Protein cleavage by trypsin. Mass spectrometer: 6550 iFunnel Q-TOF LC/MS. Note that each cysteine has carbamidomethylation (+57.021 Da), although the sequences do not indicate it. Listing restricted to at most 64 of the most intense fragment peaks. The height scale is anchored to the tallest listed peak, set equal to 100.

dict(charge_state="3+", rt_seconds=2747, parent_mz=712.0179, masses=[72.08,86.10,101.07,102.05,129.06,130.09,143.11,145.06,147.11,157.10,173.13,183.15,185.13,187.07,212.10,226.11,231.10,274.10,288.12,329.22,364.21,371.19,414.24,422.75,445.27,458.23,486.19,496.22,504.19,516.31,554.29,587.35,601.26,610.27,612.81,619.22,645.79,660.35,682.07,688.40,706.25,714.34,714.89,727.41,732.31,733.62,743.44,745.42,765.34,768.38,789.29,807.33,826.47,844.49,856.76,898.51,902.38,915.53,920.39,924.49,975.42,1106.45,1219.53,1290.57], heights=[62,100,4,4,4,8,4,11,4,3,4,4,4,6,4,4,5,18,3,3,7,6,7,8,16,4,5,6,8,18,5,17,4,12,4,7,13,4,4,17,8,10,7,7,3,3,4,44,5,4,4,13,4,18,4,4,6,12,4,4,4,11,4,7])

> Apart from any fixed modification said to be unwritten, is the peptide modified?
None.

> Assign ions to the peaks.
m/z 445.27: y_4+
m/z 516.31: y_5+
m/z 587.35: y_6+
m/z 688.40: y_7+
m/z 745.42: y_8+
m/z 844.49: y_9+
m/z 422.75: y_9++
m/z 915.53: y_10+
m/z 145.06: b_2+
m/z 274.10: b_3+
m/z 504.19: b_5+
m/z 619.22: b_6+
m/z 706.25: b_7+
m/z 920.39: b_9+
m/z 1106.45: b_11+
m/z 1219.53: b_12+
m/z 1290.57: b_13+
m/z 130.09: y_1-NH3+
m/z 727.41: y_8-H2O+
m/z 364.21: y_8-H2O++
m/z 826.47: y_9-H2O+
m/z 898.51: y_10-NH3+
m/z 486.19: b_5-H2O+
m/z 789.29: b_8-H2O+
m/z 902.38: b_9-H2O+
m/z 157.10: internal VG
m/z 185.13: internal IA
m/z 187.07: internal GE
m/z 231.10: internal ET
m/z 288.12: internal GET
m/z 72.08: imm V
m/z 86.10: imm L/I
m/z 101.07: imm Q

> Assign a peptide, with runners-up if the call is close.
SGETEDSTIADLAVGTAAGQIK 0.99

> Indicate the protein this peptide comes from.
Enolase (eno, A0A7L9GMD1), residues 371 to 392.

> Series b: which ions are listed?
b2, b3, b5, b6, b7, b9, b11, b12 and b13.

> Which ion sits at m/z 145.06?
The peak at m/z 145.06 is b_2+: the first 2 residues (SG), charge 1+.